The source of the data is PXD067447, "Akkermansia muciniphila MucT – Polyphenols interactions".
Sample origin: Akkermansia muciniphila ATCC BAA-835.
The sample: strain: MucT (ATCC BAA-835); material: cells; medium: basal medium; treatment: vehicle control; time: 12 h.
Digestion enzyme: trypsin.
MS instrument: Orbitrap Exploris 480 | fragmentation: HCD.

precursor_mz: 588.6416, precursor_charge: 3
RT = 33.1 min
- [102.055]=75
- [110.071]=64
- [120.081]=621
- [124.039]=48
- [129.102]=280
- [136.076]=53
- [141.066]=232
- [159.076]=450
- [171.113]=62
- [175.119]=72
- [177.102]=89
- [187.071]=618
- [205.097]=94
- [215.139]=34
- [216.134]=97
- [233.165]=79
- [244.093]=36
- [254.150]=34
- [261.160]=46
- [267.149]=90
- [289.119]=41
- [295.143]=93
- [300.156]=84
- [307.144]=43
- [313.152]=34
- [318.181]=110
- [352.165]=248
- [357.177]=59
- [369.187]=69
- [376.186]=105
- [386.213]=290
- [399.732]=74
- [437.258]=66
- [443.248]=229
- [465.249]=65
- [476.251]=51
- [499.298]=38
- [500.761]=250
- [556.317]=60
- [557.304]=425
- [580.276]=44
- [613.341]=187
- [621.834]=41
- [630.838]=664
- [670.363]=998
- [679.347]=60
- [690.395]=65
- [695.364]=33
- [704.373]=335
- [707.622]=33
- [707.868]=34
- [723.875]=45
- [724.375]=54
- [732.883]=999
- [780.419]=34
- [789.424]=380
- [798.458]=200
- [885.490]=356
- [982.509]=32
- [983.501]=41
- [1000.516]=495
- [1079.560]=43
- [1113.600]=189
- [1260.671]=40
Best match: GELGFFLDSKGGGLPNR 0.99
Modified residues: none; Chemical formula: C79H122N22O24; Theoretical neutral mass: 1762.9002 Da; Share of listed intensity explained: 88%; Backbone bonds with an ion: 14 of 16; Protein match: NADH-quinone oxidoreductase subunit D (nuoD, B2ULZ0); Residues: 356-372; Taxon: Akkermansia muciniphila; Residues whose order the peaks leave open: G1-E2, P15-N16
Peak assignments:
m/z 175.119: y1
m/z 386.213: y3
m/z 499.298: y4
m/z 556.317: y5
m/z 613.341: y6
m/z 670.363: y7
m/z 798.458: y8
m/z 399.732: y8(2+)
m/z 885.490: y9
m/z 443.248: y9(2+)
m/z 1000.516: y10
m/z 500.761: y10(2+)
m/z 1113.600: y11
m/z 557.304: y11(2+)
m/z 1260.671: y12
m/z 630.838: y12(2+)
m/z 704.373: y13(2+)
m/z 732.883: y14(2+)
m/z 789.424: y15(2+)
m/z 187.071: b2
m/z 300.156: b3
m/z 357.177: b4
m/z 369.187: y3-NH3
m/z 982.509: y10-H2O
m/z 621.834: y12-H2O(2+)
m/z 695.364: y13-H2O(2+)
m/z 723.875: y14-H2O(2+)
m/z 724.375: y14-NH3(2+)
m/z 780.419: y15-H2O(2+)
m/z 159.076: a2
m/z 171.113: internal LG
m/z 177.102: internal GF-CO
m/z 205.097: internal GF
m/z 216.134: internal SK
m/z 233.165: internal FL-CO
m/z 261.160: internal FL
m/z 267.149: internal FF-CO
m/z 295.143: internal FF
m/z 318.181: internal LGF
m/z 352.165: internal GFF
m/z 376.186: internal FLD
m/z 465.249: internal LGFF
m/z 102.055: imm(E)
m/z 120.081: imm(F)